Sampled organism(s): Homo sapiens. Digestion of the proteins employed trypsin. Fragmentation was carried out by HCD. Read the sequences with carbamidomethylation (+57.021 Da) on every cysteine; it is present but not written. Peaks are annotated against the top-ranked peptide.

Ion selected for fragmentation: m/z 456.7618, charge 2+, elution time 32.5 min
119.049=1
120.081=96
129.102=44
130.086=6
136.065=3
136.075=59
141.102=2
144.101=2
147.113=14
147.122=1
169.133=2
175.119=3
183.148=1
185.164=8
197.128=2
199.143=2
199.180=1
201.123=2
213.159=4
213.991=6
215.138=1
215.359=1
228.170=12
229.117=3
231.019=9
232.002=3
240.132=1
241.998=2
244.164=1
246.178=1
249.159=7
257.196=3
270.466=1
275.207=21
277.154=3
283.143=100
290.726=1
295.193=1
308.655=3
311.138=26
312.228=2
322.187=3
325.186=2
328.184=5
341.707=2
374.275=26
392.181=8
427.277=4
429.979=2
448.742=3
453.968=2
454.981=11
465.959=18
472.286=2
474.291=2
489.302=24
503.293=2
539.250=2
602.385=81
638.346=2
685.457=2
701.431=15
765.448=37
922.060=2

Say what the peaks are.
* 147.113 = y1 +K
* 275.207 = y2 +K
* 374.275 = y3 +V
* 489.302 = y4 +D
* 602.385 = y5 +I
* 765.448 = y6 +Y
* 311.138 = b2 +FY
* 539.250 = b4 +ID
* 129.102 = y1-H2O
* 130.086 = y1-NH3
* 257.196 = y2-H2O
* 283.143 = a2
* 201.123 = internal ID-CO
* 228.170 = internal VK
* 229.117 = internal ID
* 249.159 = internal YI-CO
* 277.154 = internal YI
* 328.184 = internal IDV
* 392.181 = internal YID
* 120.081 = imm. F
* 136.075 = imm. Y

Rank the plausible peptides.
FYIDVKK 99%